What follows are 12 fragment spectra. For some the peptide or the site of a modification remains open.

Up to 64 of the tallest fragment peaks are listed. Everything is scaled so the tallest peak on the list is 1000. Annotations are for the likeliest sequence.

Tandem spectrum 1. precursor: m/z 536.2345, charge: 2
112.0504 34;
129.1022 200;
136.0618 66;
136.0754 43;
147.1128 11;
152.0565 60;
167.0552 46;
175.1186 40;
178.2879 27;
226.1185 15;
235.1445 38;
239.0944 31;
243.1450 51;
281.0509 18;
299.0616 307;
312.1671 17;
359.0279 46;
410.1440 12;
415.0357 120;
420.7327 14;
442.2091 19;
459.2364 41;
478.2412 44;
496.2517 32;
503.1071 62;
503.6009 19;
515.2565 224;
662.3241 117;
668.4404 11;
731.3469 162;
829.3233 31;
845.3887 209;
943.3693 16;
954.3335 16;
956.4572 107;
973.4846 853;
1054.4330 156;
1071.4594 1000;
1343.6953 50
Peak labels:
ion	m/z
y1+ +R	175.1186
y5+	515.2565
y6+ +F	662.3241
y7+ +S[+79.9663]	829.3233
y8+ +N	943.3693
b2+ +KN	243.1450
b3+ +S[+79.9663]	410.1440
y7-H3PO4+	731.3469
y8-H3PO4+	845.3887
b2-NH3+	226.1185
b3-H3PO4+	312.1671
b4-H3PO4+	459.2364
prec+	1071.4594
Shortlist:
1. KNS[+79.9663]FPGGER - confident
Elemental formula: C42H67N14O17P
Theoretical neutral mass: 1070.4546 Da
Error: -0.2 ppm
Bonds covered: 5 of 8
Source protein: Rho GTPase-activating protein 21 (A0A913YBX2)
Protein's organism: Exaiptasia diaphana
Order not fixed by the main ion series: P5-E8

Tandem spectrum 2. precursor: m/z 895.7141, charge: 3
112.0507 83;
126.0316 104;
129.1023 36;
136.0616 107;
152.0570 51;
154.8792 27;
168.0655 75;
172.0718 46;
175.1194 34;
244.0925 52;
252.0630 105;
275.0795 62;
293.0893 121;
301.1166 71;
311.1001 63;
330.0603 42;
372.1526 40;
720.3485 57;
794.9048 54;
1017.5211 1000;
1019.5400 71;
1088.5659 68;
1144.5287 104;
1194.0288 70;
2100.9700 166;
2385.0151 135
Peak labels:
ion	m/z
y1+ +R	175.1194
y6+	720.3485
y9+ +PSI	1017.5211
y10+ +A	1088.5659
y14++	794.9048
y21+	2385.0151
b2+ +NG	172.0718
b3+ +E	301.1166
y19-H3PO4+	2100.9700
int. EN	244.0925
Shortlist:
1. NGEGENS[+79.9663]EAERQDTAPSIDESTLR - probable
2. NGEGENSEAERQDT[+79.9663]APSIDESTLR - unlikely
Too few site-determining ions to place the modification firmly.
Elemental formula: C102H166N33O50P
Theoretical neutral mass: 2684.1199 Da
Error: +0.2 ppm
Bonds covered: 7 of 23
Source protein: Glycosylphosphatidylinositol anchor attachment 1 protein (A0A913XGC0)
Protein's organism: Exaiptasia diaphana
Order not fixed by the main ion series: N1-G2, G4-E10, R11-T14, P16-I18, D19-L23

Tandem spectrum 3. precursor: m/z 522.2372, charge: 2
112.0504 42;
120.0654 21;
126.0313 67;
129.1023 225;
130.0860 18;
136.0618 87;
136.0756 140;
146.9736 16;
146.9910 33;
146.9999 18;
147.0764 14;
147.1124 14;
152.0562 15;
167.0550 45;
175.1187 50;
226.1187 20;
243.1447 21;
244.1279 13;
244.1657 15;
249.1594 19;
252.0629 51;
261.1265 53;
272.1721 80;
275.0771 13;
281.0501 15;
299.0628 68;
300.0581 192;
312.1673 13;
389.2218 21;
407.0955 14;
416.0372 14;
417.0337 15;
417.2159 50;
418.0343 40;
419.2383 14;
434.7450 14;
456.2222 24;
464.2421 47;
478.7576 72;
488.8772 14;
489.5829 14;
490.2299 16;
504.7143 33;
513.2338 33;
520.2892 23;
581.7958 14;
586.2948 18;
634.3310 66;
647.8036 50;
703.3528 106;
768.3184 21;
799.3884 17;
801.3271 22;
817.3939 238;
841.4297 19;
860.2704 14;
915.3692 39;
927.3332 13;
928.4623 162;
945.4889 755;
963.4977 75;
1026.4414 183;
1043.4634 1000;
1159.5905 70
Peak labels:
ion	m/z
y1+ +R	175.1187
y2+ +P	272.1721
y3+ +F	419.2383
y4+ +T	520.2892
y5+ +N	634.3310
y6+ +S[+79.9663]	801.3271
y7+ +N	915.3692
b2+ +KN	243.1447
y6-H3PO4+	703.3528
y7-H3PO4+	817.3939
b2-NH3+	226.1187
b3-H3PO4+	312.1673
prec-H2O++	513.2338
prec+	1043.4634
Shortlist:
1. KNS[+79.9663]NTFPR - confident
Elemental formula: C41H67N14O16P
Theoretical neutral mass: 1042.4597 Da
Error: +0.1 ppm
Bonds covered: 7 of 7
Source protein: SAM domain-containing protein (A0A913X776)
Protein's organism: Exaiptasia diaphana
Order not fixed by the main ion series: none

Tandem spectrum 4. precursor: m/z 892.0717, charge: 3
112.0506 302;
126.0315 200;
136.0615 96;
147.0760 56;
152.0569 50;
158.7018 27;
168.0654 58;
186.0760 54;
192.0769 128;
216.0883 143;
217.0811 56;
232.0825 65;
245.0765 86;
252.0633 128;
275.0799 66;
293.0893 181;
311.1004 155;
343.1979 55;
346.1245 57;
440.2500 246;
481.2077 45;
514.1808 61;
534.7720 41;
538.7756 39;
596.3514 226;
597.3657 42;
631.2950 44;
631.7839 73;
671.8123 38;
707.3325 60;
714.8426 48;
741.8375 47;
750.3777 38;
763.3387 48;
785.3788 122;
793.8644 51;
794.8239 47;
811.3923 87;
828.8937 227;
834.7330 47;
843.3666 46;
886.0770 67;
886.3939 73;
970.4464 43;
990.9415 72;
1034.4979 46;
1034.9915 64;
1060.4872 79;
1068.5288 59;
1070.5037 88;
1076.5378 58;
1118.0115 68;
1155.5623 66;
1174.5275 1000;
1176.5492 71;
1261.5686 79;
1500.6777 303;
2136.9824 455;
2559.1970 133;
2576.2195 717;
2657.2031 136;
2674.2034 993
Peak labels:
ion	m/z
y5+	596.3514
y6+ +S[+79.9663]	763.3387
y10+	1174.5275
y11+ +S	1261.5686
y24+	2559.1970
b2+ +DE	245.0765
b3+ +T	346.1245
b13++	671.8123
b14++ +A	707.3325
b15+ +S	1500.6777
y10-H3PO4+	1076.5378
y10-H3PO4++	538.7756
b7-NH3+	811.3923
b15-H2O++	741.8375
b20-H3PO4++	990.9415
a2+	217.0811
prec-H2O+++	886.0770
prec-NH3+++	886.3939
prec+	2674.2034
Shortlist:
1. DETPKKEGEGAEAASPGEQS[+79.9663]PPVQR - probable
Elemental formula: C107H173N32O46P
Theoretical neutral mass: 2673.1919 Da
Error: +0.5 ppm
Bonds covered: 8 of 24
Order not fixed by the main ion series: P4-A13, P16-Q19, P21-R25

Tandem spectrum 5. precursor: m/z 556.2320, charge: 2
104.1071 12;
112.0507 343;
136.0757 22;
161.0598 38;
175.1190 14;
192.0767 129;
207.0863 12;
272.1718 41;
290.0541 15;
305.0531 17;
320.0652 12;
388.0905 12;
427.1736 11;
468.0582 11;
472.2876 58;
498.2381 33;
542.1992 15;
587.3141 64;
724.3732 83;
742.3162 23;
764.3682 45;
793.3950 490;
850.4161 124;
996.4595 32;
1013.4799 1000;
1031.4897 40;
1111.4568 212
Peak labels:
ion	m/z
y1+ +R	175.1190
y2+ +P	272.1718
y4+ +SL	472.2876
y5+ +D	587.3141
y6+ +H	724.3732
b3+ +YGS[+79.9663]	388.0905
y7-H3PO4+	793.3950
y8-H3PO4+	850.4161
b4-H3PO4+	427.1736
b5-H3PO4+	542.1992
b7-H3PO4+	742.3162
prec+	1111.4568
imm. Y	136.0757
Shortlist:
1. YGS[+79.9663]HDSLPR - confident
Elemental formula: C44H67N14O18P
Theoretical neutral mass: 1110.4495 Da
Error: -0.1 ppm
Bonds covered: 5 of 8
Source protein: G-protein coupled receptors family 1 profile domain-containing protein (A0A913X7H3)
Protein's organism: Exaiptasia diaphana
Order not fixed by the main ion series: Y1-S3, S6-L7

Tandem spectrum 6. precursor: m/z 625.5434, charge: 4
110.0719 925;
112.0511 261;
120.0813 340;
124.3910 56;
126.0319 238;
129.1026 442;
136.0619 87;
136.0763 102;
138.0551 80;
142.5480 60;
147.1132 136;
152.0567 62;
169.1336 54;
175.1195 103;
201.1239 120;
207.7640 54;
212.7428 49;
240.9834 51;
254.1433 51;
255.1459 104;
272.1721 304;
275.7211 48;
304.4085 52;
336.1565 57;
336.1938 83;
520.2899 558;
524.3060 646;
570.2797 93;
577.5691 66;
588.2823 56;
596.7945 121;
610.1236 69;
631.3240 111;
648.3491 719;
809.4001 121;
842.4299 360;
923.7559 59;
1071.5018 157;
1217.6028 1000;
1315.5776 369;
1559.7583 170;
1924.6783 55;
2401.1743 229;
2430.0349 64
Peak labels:
ion	m/z
y1+ +R	175.1195
y2+ +P	272.1721
y4+ +TF	520.2899
y5+ +Q	648.3491
y7+ +GH	842.4299
y9+ +ND	1071.5018
b11+	1315.5776
y2-NH3+	255.1459
y5-NH3+	631.3240
b4-H3PO4+	524.3060
b5-H3PO4++	336.1938
b11-H3PO4+	1217.6028
b14-H3PO4+	1559.7583
int. SI	201.1239
imm. H	110.0719
imm. F	120.0813
Shortlist:
1. RRQT[+79.9663]FSGSISDINDGHQTFPR - unlikely
2. RRQTFSGS[+79.9663]ISDINDGHQTFPR - unlikely
3. RRQTFS[+79.9663]GSISDINDGHQTFPR - unlikely
4. RRQTFSGSIS[+79.9663]DINDGHQTFPR - unlikely
Too few site-determining ions to place the modification firmly.

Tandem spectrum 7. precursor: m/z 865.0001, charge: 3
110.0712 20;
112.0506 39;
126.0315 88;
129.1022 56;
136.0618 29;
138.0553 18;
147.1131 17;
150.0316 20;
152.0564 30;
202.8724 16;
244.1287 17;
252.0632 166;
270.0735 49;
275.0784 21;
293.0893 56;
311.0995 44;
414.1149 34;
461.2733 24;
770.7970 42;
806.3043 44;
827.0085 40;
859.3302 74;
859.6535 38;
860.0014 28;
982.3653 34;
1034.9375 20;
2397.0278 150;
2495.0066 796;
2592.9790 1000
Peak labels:
ion	m/z
y1+ +K	147.1131
y4+ +SNL	461.2733
y13++	770.7970
y14++ +A	806.3043
b2+ +KD	244.1287
b8+	982.3653
y1-H2O+	129.1022
prec-NH3+++	859.3302
prec+	2592.9790
imm. H	110.0712
Shortlist:
1. KDS[+79.9663]DDDLIAHS[+79.9663]EDDEATDSNLK - unlikely
2. KDS[+79.9663]DDDLIAHSEDDEAT[+79.9663]DSNLK - unlikely
Too few site-determining ions to place the modification firmly.

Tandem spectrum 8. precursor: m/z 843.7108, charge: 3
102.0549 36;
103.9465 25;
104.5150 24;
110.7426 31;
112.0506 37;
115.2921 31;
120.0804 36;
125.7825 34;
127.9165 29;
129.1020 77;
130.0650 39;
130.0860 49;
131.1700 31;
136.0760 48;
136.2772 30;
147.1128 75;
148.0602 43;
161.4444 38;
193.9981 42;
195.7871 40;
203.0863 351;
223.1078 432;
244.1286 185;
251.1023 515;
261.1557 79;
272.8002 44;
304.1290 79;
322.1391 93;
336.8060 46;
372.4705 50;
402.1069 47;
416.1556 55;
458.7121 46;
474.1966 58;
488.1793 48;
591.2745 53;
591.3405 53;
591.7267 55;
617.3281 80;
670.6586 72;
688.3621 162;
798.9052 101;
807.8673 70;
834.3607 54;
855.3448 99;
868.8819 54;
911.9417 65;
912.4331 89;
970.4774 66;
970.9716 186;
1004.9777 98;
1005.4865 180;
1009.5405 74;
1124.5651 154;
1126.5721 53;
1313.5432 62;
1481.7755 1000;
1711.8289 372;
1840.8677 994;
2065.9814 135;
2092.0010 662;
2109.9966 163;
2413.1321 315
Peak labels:
ion	m/z
y1+ +K	147.1128
y2+ +N	261.1557
y5+ +NEL	617.3281
y6+ +A	688.3621
y9+ +AHI	1009.5405
y10+ +D	1124.5651
y13+ +PFI	1481.7755
y14++ +D	798.9052
y15+ +D	1711.8289
y16+ +E	1840.8677
y17++ +V	970.4774
b2+ +SY	251.1023
b3+ +A	322.1391
y1-H2O+	129.1020
y1-NH3+	130.0860
y2-NH3+	244.1286
y16-H2O++	911.9417
y16-NH3++	912.4331
y18-H3PO4++	1004.9777
y19-H3PO4+	2109.9966
b3-H2O+	304.1290
b6-H3PO4+	591.2745
a2+	223.1078
imm. E	102.0549
imm. F	120.0804
imm. Y	136.0760
y18-H3PO4++ M+1	1005.4865
Shortlist:
1. SYATS[+79.9663]VEDDPFIDAHIANELNK - likely
2. SYAT[+79.9663]SVEDDPFIDAHIANELNK - unlikely
Too few site-determining ions to place the modification firmly.

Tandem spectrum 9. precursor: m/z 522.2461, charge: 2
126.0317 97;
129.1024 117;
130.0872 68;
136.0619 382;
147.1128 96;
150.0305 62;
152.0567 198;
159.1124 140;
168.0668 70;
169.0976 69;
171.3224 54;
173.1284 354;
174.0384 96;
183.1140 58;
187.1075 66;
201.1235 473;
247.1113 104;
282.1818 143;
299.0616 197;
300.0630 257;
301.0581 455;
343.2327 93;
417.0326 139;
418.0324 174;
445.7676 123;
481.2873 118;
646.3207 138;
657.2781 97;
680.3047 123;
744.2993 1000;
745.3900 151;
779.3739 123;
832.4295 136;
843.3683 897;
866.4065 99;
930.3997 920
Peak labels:
ion	m/z
y1+ +K	147.1128
y3+ +PV	343.2327
y6+ +SM[+15.9949]S[+79.9663]	744.2993
y7+ +V	843.3683
y8+ +S	930.3997
b2+ +LS	201.1235
y1-H2O+	129.1024
y1-NH3+	130.0872
y6-H3PO4+	646.3207
y6-CH4SO+	680.3047
y7-H3PO4+	745.3900
y7-CH4SO+	779.3739
y8-H3PO4+	832.4295
y8-CH4SO+	866.4065
b2-H2O+	183.1140
b3-H2O+	282.1818
a2+	173.1284
int. SV-CO	159.1124
int. SV-H2O	169.0976
int. SV	187.1075
Shortlist:
1. LSVSM[+15.9949]S[+79.9663]PVK - probable
Elemental formula: C41H75N10O17PS
Theoretical neutral mass: 1042.4770 Da
Error: +0.6 ppm
Bonds covered: 5 of 8
Source protein: RNA helicase (A0A913WYN3)
Protein's organism: Exaiptasia diaphana
Order not fixed by the main ion series: S4-S6, P7-V8

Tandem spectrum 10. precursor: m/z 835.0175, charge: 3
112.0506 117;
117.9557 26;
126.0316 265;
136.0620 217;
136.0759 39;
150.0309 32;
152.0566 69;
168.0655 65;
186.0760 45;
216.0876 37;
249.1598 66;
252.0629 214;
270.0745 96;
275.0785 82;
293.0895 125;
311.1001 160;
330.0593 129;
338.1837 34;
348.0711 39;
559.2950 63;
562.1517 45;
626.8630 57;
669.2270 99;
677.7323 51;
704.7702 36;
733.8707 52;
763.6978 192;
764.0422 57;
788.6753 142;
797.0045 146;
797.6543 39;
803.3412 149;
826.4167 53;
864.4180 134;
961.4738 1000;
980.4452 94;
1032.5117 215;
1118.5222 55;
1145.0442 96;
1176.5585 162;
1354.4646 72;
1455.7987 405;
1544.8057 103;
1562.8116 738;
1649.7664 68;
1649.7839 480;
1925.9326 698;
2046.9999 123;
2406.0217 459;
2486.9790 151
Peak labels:
ion	m/z
y2+ +YR	338.1837
y7+	864.4180
y8+ +P	961.4738
y9+ +A	1032.5117
b8+	803.3412
b13-H2O+	1354.4646
b13-H2O++	677.7323
imm. Y	136.0759
Shortlist:
1. RASGNDSDDEGS[+79.9663]TVAPPSNDIYR - unlikely
2. RASGNDSDDEGST[+79.9663]VAPPSNDIYR - unlikely
3. RASGNDS[+79.9663]DDEGSTVAPPSNDIYR - unlikely
4. RAS[+79.9663]GNDSDDEGSTVAPPSNDIYR - unlikely
Too few site-determining ions to place the modification firmly.

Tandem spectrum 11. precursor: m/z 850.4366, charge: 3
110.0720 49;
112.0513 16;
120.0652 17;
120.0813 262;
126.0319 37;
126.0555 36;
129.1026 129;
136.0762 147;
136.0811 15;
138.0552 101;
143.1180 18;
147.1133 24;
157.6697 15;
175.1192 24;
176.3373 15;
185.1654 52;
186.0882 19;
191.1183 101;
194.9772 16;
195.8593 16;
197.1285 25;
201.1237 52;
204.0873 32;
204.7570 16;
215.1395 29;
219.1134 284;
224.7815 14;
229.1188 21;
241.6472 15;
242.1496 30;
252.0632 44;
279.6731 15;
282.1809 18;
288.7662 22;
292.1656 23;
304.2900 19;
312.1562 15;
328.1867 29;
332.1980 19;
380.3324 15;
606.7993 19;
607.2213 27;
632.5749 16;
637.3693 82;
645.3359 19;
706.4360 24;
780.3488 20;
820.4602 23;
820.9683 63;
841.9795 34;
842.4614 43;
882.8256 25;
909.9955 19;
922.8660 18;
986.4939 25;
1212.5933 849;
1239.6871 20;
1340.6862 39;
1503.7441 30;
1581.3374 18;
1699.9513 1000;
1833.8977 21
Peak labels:
ion	m/z
y1+ +R	175.1192
y5+	637.3693
y8+ +SFD	986.4939
y10+ +PE	1212.5933
y10++	606.7993
y11+ +K	1340.6862
y12+ +Y	1503.7441
b2+ +FA	219.1134
b3+ +I	332.1980
a2+	191.1183
int. AN	186.0882
int. IT-H2O	197.1285
int. DI-CO	201.1237
int. IT	215.1395
int. DI	229.1188
int. YK	292.1656
int. IVD	328.1867
imm. F	120.0813
imm. Y	136.0762
Shortlist:
1. FAIVDITTANYKPESFDVIYSR - probable
Elemental formula: C118H177N27O36
Theoretical neutral mass: 2548.2850 Da
Error: +1.2 ppm
Bonds covered: 8 of 21
Source protein: phosphoethanolamine N-methyltransferase (A0A913X7V0)
Protein's organism: Exaiptasia diaphana
Order not fixed by the main ion series: F1-A2, V4-N10, P13-E14, S15-D17, V18-S21

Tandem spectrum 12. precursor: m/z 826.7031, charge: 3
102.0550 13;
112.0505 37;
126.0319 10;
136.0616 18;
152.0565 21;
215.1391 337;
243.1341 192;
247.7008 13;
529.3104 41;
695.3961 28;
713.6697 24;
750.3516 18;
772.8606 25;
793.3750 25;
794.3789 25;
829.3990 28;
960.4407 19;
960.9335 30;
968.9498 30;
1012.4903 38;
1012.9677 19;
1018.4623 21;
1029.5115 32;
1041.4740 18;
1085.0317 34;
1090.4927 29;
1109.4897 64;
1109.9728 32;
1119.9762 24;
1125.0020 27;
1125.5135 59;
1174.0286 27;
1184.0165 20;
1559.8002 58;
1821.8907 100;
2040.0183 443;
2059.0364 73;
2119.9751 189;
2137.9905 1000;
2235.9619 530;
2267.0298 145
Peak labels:
ion	m/z
y4+	529.3104
y6+ +PS[+79.9663]	793.3750
y12++	772.8606
y13++ +L	829.3990
y15++ +FD	960.4407
y19+	2235.9619
b2+ +LE	243.1341
y6-H3PO4+	695.3961
y13-H3PO4+	1559.8002
y15-H3PO4+	1821.8907
y16-H3PO4++	968.9498
y17-H3PO4++	1012.4903
y19-H3PO4+	2137.9905
y19-H2O++	1109.4897
y19-NH3++	1109.9728
y20-H3PO4+	2267.0298
b15-H3PO4++	794.3789
a2+	215.1391
imm. E	102.0550
Shortlist:
1. LEGGSDFDLSILDRS[+79.9663]PS[+79.9663]PERK - likely
2. LEGGSDFDLS[+79.9663]ILDRSPS[+79.9663]PERK - unlikely
Too few site-determining ions to place the modification firmly.

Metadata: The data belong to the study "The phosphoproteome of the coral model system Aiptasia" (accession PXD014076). Organism: Exaiptasia diaphana. Urea lysis, FASP trypsin/Lys-C digestion, high pH reversed-phase fractionation, TiO2 phosphopeptide enrichment, nanoLC on C18 with Q Exactive HF (DDA) or Orbitrap Fusion Lumos (DIA). The sample was digested using trypsin. Note that fragments of known charge are reported as if singly charged.